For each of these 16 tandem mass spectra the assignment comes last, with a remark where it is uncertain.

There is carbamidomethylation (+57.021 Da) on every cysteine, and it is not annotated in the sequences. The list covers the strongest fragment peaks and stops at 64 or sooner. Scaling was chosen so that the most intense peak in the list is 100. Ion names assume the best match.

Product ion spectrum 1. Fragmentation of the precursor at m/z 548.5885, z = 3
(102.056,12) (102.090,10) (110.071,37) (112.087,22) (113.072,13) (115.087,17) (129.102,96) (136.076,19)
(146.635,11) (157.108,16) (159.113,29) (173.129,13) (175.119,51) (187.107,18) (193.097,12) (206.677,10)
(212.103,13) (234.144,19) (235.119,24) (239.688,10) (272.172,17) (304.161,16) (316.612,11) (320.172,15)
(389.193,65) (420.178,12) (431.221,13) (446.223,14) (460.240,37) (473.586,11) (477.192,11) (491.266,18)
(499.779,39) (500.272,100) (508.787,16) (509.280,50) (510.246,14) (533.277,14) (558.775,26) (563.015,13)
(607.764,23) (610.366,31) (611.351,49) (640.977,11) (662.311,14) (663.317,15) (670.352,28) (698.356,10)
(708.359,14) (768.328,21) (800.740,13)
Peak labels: no ion series assigned
Best match: unassigned

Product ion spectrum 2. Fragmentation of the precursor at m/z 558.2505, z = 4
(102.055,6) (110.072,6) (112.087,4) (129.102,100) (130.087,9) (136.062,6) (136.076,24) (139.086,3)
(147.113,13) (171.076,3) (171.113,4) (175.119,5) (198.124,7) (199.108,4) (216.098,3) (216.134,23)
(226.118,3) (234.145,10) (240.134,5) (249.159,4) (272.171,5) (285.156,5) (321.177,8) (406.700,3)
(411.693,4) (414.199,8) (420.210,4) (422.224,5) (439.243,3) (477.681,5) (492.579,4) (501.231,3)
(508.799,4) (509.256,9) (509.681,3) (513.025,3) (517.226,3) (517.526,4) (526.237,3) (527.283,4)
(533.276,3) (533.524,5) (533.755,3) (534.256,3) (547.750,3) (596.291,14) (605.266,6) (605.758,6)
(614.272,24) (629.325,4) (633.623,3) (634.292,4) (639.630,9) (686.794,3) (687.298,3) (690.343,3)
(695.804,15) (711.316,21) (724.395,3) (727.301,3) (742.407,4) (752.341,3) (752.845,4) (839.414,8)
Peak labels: no ion series assigned
Best match: no reliable match

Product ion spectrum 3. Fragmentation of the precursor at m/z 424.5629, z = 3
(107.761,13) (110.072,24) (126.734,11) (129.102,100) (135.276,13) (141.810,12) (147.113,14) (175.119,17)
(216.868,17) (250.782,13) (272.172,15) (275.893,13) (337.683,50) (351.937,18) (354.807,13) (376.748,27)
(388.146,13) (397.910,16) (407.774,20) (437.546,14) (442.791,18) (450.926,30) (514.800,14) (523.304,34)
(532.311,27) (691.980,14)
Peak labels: no ion series assigned
Best match: no reliable match

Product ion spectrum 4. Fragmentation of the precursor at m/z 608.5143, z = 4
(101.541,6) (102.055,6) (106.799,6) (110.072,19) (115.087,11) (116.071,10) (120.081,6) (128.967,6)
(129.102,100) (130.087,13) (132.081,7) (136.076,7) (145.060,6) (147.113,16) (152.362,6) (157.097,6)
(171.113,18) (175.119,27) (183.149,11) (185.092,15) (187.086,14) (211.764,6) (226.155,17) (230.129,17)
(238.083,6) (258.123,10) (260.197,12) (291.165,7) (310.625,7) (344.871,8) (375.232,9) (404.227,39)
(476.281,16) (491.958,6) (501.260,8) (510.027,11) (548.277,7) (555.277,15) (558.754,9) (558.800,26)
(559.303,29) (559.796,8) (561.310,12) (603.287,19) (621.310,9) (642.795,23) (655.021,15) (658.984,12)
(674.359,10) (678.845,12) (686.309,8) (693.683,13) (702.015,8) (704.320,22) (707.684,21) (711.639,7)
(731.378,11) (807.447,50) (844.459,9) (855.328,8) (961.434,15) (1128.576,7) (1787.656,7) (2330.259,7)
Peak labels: no ion series assigned
Best match: not identified

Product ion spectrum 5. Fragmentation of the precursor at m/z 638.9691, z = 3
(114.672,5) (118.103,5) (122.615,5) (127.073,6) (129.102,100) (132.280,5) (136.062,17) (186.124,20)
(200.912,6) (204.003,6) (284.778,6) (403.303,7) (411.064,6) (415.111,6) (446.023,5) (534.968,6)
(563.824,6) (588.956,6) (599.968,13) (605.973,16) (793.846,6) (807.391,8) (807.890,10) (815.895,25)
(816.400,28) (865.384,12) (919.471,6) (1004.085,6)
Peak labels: no ion series assigned
Best match: no confident match

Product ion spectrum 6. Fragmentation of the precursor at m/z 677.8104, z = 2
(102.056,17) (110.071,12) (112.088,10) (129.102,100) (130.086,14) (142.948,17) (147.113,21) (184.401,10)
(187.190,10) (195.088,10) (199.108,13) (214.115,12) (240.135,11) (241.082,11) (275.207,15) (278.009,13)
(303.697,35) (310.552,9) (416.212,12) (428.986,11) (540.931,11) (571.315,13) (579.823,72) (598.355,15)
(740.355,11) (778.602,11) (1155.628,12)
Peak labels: no ion series assigned
Best match: unassigned

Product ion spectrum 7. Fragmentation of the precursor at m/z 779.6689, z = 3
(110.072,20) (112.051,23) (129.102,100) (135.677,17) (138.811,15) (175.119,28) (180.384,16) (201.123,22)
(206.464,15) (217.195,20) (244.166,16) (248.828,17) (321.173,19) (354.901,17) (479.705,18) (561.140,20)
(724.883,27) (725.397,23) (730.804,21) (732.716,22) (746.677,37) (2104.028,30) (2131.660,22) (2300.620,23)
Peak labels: no ion series assigned
Best match: unassigned

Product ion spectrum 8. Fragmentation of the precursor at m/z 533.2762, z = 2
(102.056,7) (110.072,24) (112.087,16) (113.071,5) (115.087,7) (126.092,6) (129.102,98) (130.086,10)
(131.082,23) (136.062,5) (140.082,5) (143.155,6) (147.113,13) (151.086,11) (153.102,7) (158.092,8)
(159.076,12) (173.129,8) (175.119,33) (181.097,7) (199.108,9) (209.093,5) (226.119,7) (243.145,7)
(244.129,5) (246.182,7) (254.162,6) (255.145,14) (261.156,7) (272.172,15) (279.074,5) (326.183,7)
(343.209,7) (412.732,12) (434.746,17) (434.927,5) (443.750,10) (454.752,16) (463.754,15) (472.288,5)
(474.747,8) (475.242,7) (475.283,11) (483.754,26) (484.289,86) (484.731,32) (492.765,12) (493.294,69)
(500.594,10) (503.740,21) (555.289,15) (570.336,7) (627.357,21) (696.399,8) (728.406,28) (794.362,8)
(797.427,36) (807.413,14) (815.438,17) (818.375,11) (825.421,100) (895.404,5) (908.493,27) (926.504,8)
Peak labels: no ion series assigned
Best match: unknown

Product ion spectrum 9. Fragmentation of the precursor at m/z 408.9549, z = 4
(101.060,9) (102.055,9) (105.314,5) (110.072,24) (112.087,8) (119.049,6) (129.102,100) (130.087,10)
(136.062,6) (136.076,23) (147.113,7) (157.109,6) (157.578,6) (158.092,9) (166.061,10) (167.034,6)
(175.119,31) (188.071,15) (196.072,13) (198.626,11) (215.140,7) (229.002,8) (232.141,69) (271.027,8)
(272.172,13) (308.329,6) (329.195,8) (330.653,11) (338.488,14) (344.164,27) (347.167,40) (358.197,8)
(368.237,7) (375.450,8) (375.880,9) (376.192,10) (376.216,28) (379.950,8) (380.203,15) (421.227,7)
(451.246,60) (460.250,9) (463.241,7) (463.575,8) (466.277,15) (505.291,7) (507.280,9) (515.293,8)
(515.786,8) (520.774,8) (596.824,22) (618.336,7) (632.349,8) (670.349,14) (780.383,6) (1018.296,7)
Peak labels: no ion series assigned
Best match: not identified

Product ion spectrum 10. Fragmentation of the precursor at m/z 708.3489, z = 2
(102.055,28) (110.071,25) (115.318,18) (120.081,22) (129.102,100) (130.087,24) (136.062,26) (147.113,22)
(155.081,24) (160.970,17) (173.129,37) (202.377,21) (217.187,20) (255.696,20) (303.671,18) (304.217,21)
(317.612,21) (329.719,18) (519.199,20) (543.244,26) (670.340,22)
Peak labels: no ion series assigned
Best match: unidentified

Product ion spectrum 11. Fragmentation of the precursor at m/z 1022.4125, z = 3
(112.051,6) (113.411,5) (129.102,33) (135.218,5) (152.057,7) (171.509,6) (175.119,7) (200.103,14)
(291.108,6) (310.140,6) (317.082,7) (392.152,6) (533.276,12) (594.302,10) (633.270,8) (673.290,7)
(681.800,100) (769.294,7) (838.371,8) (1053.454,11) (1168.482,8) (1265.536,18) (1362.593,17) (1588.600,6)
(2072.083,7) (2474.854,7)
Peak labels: no ion series assigned
Best match: no peptide assigned

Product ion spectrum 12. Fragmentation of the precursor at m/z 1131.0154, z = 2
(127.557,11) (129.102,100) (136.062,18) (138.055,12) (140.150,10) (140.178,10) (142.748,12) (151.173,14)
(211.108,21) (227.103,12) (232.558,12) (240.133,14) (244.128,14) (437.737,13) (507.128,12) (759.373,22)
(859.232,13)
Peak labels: no ion series assigned
Best match: unknown

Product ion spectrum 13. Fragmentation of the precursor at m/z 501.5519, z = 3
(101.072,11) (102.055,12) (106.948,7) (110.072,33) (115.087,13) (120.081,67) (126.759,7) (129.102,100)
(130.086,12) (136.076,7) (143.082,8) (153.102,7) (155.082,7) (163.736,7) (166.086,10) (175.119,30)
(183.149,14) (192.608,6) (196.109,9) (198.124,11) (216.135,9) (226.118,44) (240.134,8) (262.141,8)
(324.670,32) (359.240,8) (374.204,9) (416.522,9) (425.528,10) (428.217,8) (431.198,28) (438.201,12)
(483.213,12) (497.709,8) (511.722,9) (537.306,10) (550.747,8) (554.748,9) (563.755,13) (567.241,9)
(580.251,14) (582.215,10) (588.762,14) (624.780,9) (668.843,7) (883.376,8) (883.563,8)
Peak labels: no ion series assigned
Best match: no reliable match

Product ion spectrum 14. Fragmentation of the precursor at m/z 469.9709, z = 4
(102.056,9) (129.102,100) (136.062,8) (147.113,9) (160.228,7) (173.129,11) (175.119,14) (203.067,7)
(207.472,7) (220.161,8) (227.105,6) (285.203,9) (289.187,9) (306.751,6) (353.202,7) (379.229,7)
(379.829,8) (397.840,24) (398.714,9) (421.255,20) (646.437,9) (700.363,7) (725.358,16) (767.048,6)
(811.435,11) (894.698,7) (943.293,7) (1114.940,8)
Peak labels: no ion series assigned
Best match: unknown

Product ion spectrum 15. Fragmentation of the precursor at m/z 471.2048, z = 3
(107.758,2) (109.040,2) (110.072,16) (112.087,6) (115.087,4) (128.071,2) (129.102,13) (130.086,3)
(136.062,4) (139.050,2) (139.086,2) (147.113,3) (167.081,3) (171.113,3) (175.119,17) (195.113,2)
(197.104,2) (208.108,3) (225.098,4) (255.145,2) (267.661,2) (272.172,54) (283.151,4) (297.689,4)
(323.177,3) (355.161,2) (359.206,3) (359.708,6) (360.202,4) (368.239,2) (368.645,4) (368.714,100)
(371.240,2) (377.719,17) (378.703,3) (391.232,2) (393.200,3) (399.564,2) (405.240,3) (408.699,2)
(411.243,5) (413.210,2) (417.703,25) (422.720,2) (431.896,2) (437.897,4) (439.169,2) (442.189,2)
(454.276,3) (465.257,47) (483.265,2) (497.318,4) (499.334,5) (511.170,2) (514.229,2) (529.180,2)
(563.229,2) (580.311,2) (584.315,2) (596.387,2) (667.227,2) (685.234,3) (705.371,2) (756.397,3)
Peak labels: no ion series assigned
Best match: no reliable match

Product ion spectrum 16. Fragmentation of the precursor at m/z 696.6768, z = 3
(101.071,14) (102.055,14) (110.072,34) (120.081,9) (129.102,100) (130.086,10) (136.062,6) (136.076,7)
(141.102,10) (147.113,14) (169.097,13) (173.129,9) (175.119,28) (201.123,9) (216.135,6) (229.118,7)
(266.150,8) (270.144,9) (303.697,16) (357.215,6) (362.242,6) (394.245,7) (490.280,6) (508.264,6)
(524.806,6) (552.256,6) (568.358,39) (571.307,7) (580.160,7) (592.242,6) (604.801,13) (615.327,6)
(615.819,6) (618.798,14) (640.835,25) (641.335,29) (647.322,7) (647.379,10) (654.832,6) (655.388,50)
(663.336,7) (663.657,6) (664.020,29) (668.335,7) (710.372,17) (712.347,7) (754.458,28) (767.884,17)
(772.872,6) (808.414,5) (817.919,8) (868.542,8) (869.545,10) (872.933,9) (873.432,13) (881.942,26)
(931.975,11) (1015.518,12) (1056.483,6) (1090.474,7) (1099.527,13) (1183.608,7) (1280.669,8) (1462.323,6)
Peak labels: {"175.119": "y1", "568.358": "y5", "655.388": "y6", "754.458": "y7", "357.215": "b3", "571.307": "b5", "710.372": "y14-H3PO4²⁺", "767.884": "y15-H3PO4²⁺", "881.942": "y17-H3PO4²⁺", "1099.527": "b11-H3PO4", "618.798": "b12-H3PO4²⁺", "668.335": "b13-H3PO4²⁺", "664.020": "parent-H3PO4³⁺", "266.150": "int. PPA", "394.245": "int. PPAK", "102.055": "immonium E", "110.072": "immonium H"}
Best match: KVEVDGS(+79.97)LSDSHVSPPAKR
Reliability: 35%
Not ruled out: KVEVDGSLSDS(+79.97)HVSPPAKR, 30%; KVEVDGSLS(+79.97)DSHVSPPAKR, 30%

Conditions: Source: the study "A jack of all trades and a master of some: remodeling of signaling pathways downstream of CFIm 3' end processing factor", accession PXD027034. organism=Homo sapiens. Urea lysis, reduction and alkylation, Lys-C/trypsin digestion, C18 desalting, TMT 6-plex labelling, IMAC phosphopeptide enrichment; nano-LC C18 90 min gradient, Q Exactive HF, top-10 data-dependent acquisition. Measured on Q Exactive HF.